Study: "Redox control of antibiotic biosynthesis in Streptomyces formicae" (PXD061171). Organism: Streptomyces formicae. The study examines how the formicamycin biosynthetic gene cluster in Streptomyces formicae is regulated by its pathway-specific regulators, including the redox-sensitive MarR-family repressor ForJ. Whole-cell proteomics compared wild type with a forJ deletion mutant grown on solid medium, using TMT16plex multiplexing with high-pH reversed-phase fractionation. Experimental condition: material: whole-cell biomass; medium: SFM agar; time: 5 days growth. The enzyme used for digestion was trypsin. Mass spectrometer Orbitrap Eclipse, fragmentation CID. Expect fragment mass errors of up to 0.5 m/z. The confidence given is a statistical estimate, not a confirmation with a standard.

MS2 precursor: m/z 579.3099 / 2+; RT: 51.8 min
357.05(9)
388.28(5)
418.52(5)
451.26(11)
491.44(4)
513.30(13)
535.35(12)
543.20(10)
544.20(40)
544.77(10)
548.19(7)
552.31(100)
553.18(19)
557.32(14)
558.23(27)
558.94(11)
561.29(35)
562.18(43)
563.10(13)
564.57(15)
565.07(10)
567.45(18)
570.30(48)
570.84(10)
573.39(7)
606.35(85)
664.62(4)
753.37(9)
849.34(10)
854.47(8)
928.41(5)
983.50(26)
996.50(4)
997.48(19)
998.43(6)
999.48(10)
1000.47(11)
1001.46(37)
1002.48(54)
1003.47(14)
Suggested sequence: [+304.2071]-SVDFTER, probability 0.99
Modifications: a TMTpro tag on the N-terminus
Elemental formula: C44[13C]7H81N11[15N]2O17
Mass error: +0.3 ppm
Matched intensity: 39%
Bonds covered: 5 of 6
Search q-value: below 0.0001
From protein: Long-chain-fatty-acid--CoA ligase (KY5_7433, A0A291QL60)
Location: 477-483
Protein's organism: Streptomyces formicae
Order not shown by the fragments: S1-V2
Ions assigned:
  552.31 y4+
  491.44 b2+
  606.35 b3+
  753.37 b4+
  854.47 b5+
  983.50 b6+
  388.28 y3-NH3+
  535.35 y4-NH3+
  570.30 precursor-H2O++
  553.18 y4+ 13C